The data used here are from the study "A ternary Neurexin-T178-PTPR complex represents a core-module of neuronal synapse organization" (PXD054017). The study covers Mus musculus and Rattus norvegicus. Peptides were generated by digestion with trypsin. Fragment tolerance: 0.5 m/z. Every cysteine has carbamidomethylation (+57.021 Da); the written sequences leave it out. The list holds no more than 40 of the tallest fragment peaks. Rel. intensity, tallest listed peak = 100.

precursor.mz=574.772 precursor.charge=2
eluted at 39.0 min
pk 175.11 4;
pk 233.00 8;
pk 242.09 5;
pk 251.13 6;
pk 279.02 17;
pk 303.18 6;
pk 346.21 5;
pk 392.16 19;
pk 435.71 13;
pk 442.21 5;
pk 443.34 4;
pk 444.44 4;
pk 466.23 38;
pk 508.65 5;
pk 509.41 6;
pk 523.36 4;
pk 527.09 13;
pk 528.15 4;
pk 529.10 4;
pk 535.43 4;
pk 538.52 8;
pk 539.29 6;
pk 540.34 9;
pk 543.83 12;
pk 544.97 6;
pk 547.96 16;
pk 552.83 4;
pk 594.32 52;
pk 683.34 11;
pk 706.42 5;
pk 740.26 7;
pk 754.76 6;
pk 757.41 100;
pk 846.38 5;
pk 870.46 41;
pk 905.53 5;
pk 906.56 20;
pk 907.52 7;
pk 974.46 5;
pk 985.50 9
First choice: YDIYQYQR
Match confidence: very high
Share of listed intensity explained: 66%
Cleavages seen: 7 of 7
Source protein: Metabotropic glutamate receptor 4 (Grm4, Q68EF4)
Annotated peaks: y1 at 175.11 | a2 at 251.13 | b2 at 279.02 | y2 at 303.18 | b3 at 392.16 | y6^2 at 435.71 | y3 at 466.23 | y4 at 594.32 | b5 at 683.34 | y5-NH3 at 740.26 | y5 at 757.41 | b6 at 846.38 | y6 at 870.46 | b7 at 974.46 | y7 at 985.50